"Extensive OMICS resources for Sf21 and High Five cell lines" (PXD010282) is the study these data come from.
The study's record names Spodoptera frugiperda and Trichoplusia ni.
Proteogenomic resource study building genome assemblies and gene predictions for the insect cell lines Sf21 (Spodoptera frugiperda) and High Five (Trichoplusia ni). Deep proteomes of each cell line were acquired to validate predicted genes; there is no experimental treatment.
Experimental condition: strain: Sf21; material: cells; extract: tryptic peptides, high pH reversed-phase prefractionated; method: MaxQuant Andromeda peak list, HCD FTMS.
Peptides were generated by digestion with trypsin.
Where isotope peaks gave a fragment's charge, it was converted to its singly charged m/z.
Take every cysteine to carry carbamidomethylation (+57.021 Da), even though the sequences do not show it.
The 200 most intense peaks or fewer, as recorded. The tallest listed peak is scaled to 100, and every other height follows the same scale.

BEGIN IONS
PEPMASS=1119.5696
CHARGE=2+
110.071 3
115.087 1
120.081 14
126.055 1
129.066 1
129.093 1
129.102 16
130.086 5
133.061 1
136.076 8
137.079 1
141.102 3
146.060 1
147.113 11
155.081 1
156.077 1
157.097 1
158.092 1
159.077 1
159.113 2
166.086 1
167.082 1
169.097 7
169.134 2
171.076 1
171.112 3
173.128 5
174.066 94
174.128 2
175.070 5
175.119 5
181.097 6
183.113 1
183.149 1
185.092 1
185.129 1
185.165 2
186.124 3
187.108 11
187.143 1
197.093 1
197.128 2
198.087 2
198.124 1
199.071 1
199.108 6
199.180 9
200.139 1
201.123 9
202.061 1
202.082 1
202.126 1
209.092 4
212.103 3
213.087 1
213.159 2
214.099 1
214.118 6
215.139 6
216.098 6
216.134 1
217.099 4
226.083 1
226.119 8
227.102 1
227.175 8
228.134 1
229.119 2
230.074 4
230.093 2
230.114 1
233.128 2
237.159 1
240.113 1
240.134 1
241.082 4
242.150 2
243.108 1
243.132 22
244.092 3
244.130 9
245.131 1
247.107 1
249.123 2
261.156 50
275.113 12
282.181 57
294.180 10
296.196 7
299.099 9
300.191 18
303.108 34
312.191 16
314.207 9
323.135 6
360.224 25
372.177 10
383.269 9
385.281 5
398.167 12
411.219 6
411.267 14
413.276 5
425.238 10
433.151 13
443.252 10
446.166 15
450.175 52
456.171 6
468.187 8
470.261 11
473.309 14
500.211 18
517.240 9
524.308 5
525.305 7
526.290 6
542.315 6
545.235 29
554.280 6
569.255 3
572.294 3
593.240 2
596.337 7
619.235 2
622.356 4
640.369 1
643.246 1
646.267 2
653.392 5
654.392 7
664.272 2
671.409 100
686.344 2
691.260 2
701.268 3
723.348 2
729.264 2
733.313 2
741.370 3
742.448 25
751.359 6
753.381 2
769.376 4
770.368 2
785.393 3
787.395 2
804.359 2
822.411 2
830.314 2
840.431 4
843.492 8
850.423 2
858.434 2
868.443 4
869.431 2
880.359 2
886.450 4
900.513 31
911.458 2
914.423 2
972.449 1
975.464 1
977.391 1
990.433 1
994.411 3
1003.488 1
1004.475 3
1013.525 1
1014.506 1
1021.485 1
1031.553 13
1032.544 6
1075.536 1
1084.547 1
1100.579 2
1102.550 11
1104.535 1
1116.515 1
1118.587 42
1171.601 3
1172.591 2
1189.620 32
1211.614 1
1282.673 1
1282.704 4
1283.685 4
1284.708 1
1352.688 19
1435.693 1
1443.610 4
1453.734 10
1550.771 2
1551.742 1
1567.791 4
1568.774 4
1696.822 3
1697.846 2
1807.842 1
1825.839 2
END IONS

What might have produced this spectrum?
VSILEENTYASMGTAPTLVNK (0.99)

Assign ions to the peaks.
y_1 (147.113) | y_2 (261.156) | y_3 (360.224) | y_4 (473.309) | y_6 (671.409) | y_7 (742.448) | y_8 (843.492) | y_9 (900.513) | y_10 (1031.553) | y_12 (1189.620) | y_13 (1352.688) | y_14 (1453.734) | y_16 (1696.822) | b_2 (187.108) | b_3 (300.191) | b_4 (413.276) | b_5 (542.315) | b_8 (886.450) | y_1-H2O (129.102) | y_1-NH3 (130.086) | y_2-NH3 (244.130) | y_6-H2O (653.392) | y_11-H2O (1100.579) | y_17-H2O (1807.842) | b_2-H2O (169.097) | b_3-H2O (282.181) | b_5-H2O (524.308) | b_8-H2O (868.443) | b_8-NH3 (869.431) | b_10-H2O (1102.550) | a_2 (159.113) | a_4 (385.281) | int. AS (159.077) | int. PT-CO (171.112) | int. SI-CO (173.128) | int. PT-H2O (181.097) | int. SI-H2O (183.113) | int. LV-CO (185.165) | int. VN-CO (186.124) | int. TL-CO (187.143) | int. TL-H2O (197.128) | int. NT-H2O (198.087) | int. PT (199.108) | int. IL-CO (199.180) | int. SI (201.123) | int. GTA-H2O (212.103) | int. LV (213.159) | int. VN (214.118) | int. TL (215.139) | int. NT (216.098) | int. EN-H2O (226.083) | int. IL (227.175) | int. GTA (230.114) | int. LE (243.132) | int. EN (244.092) | int. PTL-H2O (294.180) | int. SIL-H2O (296.196) | int. PTL (312.191) | int. SIL (314.207) | int. LEE (372.177) | int. SILE (443.252) | int. PTLVN (525.305) | immonium Y (136.076) | immonium Y isotope (137.079) | int. SI isotope (202.126) | y_2-NH3 isotope (245.131)

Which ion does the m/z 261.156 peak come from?
At m/z 261.156: y_2, corresponding to the last 2 residues (NK), charge 1+.

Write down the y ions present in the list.
y1, y2, y3, y4, y6, y7, y8, y9, y10, y12, y13, y14 and y16.

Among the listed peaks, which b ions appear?
b2, b3, b4, b5 and b8.